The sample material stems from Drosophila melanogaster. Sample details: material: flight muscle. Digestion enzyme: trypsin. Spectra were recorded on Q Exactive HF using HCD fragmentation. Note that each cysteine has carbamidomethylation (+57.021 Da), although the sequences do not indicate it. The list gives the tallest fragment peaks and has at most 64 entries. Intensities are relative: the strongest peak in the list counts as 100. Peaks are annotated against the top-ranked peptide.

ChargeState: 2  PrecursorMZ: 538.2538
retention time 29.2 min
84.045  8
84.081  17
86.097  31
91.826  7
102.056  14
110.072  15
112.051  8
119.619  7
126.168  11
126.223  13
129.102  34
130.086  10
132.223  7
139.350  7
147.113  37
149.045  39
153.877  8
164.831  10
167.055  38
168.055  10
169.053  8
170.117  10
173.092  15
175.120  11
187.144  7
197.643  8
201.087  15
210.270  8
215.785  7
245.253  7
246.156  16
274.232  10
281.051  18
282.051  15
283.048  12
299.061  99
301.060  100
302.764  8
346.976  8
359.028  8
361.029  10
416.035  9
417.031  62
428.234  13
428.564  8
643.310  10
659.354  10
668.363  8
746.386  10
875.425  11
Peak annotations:
- 175.120: y1
- 246.156: y2
- 659.354: y6
- 746.386: y7
- 875.425: y8
- 201.087: b2
- 173.092: a2
- 84.045: Imm-E-H2O
- 86.097: Imm-L/I
- 102.056: Imm-E
Matches:
1) AEESANIDAR - 0.90
Modifications: none
Chemical formula: C42H70N14O19
Precursor error: -1.0 ppm
Source protein: Bystin (bys, P51406)
Position in protein: 39-48
Species: Drosophila melanogaster
Measured neutral mass: 1074.493 Da
Residues the ladder does not order: A1-E2, A5-D8